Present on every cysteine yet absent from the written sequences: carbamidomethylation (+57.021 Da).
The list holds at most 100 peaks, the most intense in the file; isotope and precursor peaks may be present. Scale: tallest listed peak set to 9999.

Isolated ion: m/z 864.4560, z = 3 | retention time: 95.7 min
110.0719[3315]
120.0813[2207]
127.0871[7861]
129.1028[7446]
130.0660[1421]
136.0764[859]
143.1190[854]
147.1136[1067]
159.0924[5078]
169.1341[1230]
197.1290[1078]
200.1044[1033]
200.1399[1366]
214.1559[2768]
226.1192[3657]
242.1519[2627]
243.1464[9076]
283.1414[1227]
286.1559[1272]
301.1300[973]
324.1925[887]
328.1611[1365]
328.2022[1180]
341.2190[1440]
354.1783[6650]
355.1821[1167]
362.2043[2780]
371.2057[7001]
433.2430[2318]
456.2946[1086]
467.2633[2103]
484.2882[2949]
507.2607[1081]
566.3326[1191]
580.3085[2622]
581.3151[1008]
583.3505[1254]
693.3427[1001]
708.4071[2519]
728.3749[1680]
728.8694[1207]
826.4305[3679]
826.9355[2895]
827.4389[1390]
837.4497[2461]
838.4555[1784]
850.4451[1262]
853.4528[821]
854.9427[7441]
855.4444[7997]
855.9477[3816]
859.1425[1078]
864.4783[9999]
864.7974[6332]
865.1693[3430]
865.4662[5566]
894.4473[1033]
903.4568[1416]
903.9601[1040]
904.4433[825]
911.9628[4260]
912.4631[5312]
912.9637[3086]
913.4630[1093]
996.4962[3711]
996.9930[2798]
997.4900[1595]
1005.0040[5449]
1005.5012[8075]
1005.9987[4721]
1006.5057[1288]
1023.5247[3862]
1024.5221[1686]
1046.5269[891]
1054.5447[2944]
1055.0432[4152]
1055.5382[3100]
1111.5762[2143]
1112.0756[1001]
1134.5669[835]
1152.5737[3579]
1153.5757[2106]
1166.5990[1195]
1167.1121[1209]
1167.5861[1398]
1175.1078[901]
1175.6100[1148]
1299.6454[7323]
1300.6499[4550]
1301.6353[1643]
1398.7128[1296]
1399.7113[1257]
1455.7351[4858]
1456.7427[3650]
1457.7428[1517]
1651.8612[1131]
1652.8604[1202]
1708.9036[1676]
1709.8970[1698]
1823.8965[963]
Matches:
1. AK(carb)QIVWNGPVGVFEWEKFAGGTK (confidence 90%)
Mods: carbamylation on K2 | Calculated monoisotopic mass: 2590.3332 Da | Precursor mass error: +5.0 ppm | Intensity explained: 75% | Backbone bonds with an ion: 18 of 22 | Neutral mass: 2590.346 Da | Residues whose order the peaks leave open: A1-K2, P9-V10, G20-T22
Assignments: y1 +K 147.1136, y4 +GGT 362.2043, y5 +A 433.2430, y6 +F 580.3085, y7 +K 708.4071, y8 +E 837.4497, y9 +W 1023.5247, y10 +E 1152.5737, y11 +F 1299.6454, y12 +V 1398.7128, y13 +G 1455.7351, y13(2+) 728.3749, y15 +PV 1651.8612, y15(2+) 826.4305, y16(2+) +G 854.9427, y17(2+) +N 911.9628, y18(2+) +W 1005.0040, y19(2+) +V 1054.5447, y21(2+) +QI 1175.1078, b2 +AK(carb) 243.1464, b3 +Q 371.2057, b4 +I 484.2882, y1-H2O 129.1028, y10-H2O 1134.5669, y17-NH3(2+) 903.4568, y18-NH3(2+) 996.4962, y21-NH3(2+) 1166.5990, b2-NH3 226.1192, b3-NH3 354.1783, b4-NH3 467.2633, b5-NH3 566.3326, a4 456.2946, int(PV-CO) 169.1341, int(PV) 197.1290, int(QI-CO) 214.1559, int(QI) 242.1519, int(VW) 286.1559, int(WN) 301.1300, int(QIV) 341.2190, imm F 120.0813, imm W 159.0924, b3-NH3 M+1 355.1821, y6 M+1 581.3151, y15(2+) M+1 826.9355, y15(2+) M+2 827.4389, y8 M+1 838.4555, y16(2+) M+1 855.4444, y16(2+) M+2 855.9477, y17-NH3(2+) M+1 903.9601, y17(2+) M+1 912.4631, y17(2+) M+2 912.9637, y17(2+) M+3 913.4630, y18-NH3(2+) M+1 996.9930, y18-NH3(2+) M+2 997.4900, y18(2+) M+1 1005.5012, y18(2+) M+2 1005.9987, y18(2+) M+3 1006.5057, y9 M+1 1024.5221, y19(2+) M+1 1055.0432, y19(2+) M+2 1055.5382, y10 M+1 1153.5757, y21(2+) M+1 1175.6100, y11 M+1 1300.6499, y12 M+1 1399.7113, y13 M+1 1456.7427, y13 M+2 1457.7428, y15 M+1 1652.8604

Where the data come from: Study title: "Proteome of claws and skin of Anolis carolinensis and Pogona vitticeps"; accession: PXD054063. Organisms in this study: Anolis carolinensis and Pogona vitticeps. Cleaved with trypsin. Instrument = Orbitrap Exploris 480; fragmentation = HCD.